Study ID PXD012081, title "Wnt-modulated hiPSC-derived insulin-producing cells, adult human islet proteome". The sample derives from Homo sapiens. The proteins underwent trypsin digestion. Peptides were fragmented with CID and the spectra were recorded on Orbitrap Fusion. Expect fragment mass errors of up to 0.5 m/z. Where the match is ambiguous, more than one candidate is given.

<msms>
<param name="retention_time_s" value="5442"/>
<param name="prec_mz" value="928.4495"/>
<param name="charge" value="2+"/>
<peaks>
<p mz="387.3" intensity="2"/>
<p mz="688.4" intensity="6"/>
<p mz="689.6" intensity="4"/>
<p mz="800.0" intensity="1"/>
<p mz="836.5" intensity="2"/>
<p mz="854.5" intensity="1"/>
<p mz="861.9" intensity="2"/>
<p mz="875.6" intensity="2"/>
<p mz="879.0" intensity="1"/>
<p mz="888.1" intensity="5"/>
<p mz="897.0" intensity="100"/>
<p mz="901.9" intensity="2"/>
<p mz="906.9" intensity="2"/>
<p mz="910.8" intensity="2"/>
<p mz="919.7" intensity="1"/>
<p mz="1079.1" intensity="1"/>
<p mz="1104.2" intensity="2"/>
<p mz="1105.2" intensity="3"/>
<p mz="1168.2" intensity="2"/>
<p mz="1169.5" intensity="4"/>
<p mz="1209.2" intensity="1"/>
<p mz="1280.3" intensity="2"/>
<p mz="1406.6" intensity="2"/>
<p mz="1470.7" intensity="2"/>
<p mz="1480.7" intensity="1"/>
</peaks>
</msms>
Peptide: [TMT6plex]-M[Oxidation]SLASC[Carbamidomethyl]GTDWDIVR
Est. probability: 0.60
Next best: none
Precursor neutral mass: 1854.884 Da
Peak annotations:
387.3 → y3
688.4 → y5
1168.2 → b9
1104.2 → y9-NH3